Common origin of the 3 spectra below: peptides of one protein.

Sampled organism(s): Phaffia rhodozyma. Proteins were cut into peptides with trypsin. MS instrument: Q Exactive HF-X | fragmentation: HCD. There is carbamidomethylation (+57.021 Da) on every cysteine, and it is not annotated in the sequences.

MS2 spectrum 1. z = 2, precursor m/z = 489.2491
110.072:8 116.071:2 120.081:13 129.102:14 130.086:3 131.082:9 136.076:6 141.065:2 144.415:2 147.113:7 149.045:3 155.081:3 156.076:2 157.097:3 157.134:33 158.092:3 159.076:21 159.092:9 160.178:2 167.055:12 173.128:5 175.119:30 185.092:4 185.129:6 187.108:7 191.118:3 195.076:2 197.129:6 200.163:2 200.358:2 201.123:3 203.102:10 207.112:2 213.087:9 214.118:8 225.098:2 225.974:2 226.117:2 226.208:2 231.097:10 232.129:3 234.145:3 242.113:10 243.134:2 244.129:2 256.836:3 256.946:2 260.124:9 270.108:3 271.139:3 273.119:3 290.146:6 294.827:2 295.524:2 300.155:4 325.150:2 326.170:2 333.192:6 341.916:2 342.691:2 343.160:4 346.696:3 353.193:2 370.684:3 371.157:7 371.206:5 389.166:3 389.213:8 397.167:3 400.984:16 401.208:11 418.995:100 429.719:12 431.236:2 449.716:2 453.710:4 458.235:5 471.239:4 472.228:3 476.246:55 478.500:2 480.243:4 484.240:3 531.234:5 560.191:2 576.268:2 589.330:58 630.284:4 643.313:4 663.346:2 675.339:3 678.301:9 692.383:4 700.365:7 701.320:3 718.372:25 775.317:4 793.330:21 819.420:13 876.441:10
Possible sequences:
#1 TGTELSVDR (99%)
Fragment annotation: 175.119 (y1), 290.146 (y2), 389.213 (y3), 476.246 (y4), 589.330 (y5), 718.372 (y6), 819.420 (y7), 876.441 (y8), 159.076 (b2), 260.124 (b3), 389.166 (b4), 158.092 (y1-NH3), 273.119 (y2-NH3), 371.206 (y3-H2O), 458.235 (y4-H2O), 700.365 (y6-H2O), 401.208 (y7-H2O^2), 429.719 (y8-H2O^2), 141.065 (b2-H2O), 242.113 (b3-H2O), 371.157 (b4-H2O), 484.240 (b5-H2O), 131.082 (a2), 232.129 (a3), 480.243 (p-H2O^2), 173.128 (internal LS-CO), 187.108 (internal SV), 201.123 (internal LS), 203.102 (internal TE-CO), 213.087 (internal TE-H2O), 231.097 (internal TE), 243.134 (internal EL)

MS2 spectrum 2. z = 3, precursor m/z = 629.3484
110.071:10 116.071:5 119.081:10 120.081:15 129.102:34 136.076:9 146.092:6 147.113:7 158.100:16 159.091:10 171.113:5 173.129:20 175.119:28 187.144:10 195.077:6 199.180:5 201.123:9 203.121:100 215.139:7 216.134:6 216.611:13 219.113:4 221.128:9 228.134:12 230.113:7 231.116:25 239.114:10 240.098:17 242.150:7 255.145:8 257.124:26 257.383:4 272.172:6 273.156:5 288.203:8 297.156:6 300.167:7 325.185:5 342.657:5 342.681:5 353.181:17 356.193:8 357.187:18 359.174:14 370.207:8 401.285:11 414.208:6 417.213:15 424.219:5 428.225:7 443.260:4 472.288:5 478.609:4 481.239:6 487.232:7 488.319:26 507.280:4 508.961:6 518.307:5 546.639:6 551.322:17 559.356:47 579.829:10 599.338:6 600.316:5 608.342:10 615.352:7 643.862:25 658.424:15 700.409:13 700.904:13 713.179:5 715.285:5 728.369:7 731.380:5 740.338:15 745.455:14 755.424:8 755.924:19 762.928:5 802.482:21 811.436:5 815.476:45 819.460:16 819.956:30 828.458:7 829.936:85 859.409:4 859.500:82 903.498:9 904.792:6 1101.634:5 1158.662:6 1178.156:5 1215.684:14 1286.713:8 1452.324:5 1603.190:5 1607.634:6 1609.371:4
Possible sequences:
#1 MVQQLAGGK(+114.04)GGSVASLLR (99%)
Fragment annotation: 175.119 (y1), 288.203 (y2), 401.285 (y3), 488.319 (y4), 559.356 (y5), 658.424 (y6), 745.455 (y7), 802.482 (y8), 859.500 (y9), 1101.634 (y10), 551.322 (y10^2), 1158.662 (y11), 579.829 (y11^2), 1215.684 (y12), 608.342 (y12^2), 1286.713 (y13), 643.862 (y13^2), 700.409 (y14^2), 828.458 (y16^2), 231.116 (b2), 359.174 (b3), 487.232 (b4), 600.316 (b5), 728.369 (b7), 599.338 (y12-H2O^2), 755.424 (y15-H2O^2), 755.924 (y15-NH3^2), 819.460 (y16-H2O^2), 819.956 (y16-NH3^2), 203.121 (a2), 171.113 (internal VA), 173.129 (internal SL-CO), 201.123 (internal SL), 228.134 (internal VQ), 242.150 (internal QL), 257.124 (internal QQ), 272.172 (internal GK(+114.04)-CO), 300.167 (internal GK(+114.04)), 356.193 (internal VQQ), 357.187 (internal GGK(+114.04)), 370.207 (internal QQL), 414.208 (internal GGK(+114.04)G), 428.225 (internal AGGK(+114.04)), 700.904 (y14^2 M+1)

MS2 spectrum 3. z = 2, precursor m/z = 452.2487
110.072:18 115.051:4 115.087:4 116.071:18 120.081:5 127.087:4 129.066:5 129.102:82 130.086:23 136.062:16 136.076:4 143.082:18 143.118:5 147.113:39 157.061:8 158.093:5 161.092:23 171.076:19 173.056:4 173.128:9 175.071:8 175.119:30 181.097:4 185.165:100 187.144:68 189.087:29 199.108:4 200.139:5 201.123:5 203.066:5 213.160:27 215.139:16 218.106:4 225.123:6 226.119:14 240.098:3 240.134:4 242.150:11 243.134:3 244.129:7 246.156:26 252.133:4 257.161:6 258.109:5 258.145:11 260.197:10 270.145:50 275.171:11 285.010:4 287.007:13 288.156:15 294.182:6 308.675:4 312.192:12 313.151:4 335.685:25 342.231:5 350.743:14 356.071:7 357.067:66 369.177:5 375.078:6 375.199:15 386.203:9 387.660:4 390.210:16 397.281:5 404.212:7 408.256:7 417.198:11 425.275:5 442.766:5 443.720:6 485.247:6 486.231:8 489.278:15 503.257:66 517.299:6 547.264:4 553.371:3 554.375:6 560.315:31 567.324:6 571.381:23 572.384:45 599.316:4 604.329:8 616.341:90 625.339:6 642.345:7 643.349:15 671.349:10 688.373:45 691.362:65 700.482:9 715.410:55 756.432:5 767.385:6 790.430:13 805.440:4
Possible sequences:
#1 STVIQEAR (99%)
Fragment annotation: 175.119 (y1), 246.156 (y2), 375.199 (y3), 503.257 (y4), 252.133 (y4^2), 616.341 (y5), 308.675 (y5^2), 715.410 (y6), 189.087 (b2), 288.156 (b3), 158.093 (y1-NH3), 485.247 (y4-H2O), 486.231 (y4-NH3), 599.316 (y5-NH3), 171.076 (b2-H2O), 270.145 (b3-H2O), 161.092 (a2)
Looks chimeric with: IVSSIEQK/2 at m/z 452.26, with 147.113 (y1), 213.160 (b2), 275.171 (y2), 404.212 (y3), 517.299 (y4), 604.329 (y5), 691.362 (y6), 790.430 (y7)

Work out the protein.
Coatomer subunit gamma (A0A0F7SHC2).

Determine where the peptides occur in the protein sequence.
STVIQEAR (17-24), MVQQLAGGKGGSVASLLR (241-258), TGTELSVDR (384-392).

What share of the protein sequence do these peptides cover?
The covered part amounts to 35 of 926 residues (4%).